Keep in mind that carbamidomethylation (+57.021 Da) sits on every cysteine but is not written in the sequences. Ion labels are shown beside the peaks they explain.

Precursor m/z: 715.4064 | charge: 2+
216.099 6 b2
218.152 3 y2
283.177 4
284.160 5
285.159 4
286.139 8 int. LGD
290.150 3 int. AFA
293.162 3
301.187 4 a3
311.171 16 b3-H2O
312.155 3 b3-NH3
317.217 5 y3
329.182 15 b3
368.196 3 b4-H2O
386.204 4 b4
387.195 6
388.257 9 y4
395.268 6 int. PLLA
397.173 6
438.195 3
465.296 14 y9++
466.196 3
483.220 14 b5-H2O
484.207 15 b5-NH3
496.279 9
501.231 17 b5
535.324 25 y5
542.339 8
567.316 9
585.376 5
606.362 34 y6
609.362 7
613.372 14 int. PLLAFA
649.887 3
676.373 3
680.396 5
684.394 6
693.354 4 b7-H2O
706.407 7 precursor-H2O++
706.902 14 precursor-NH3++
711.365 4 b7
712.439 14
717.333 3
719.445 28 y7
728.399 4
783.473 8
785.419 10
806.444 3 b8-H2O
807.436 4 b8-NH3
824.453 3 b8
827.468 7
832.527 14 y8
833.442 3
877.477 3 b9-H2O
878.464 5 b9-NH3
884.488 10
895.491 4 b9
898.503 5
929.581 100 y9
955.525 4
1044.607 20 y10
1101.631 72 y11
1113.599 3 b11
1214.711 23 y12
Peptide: NTLGDPLLAFAVAK, 99%
Molecular formula: C66H108N16O19 | Monoisotopic mass: 1428.7977 Da | Backbone bonds with an ion: 11 of 13 | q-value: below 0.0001 | Observed mass: 1428.798 Da

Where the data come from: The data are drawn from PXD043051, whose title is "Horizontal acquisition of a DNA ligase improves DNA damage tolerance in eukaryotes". The analysed material came from Adineta vaga. The sample: material: whole animal soluble protein extract. Digest: trypsin. Measured on timsTOF Pro.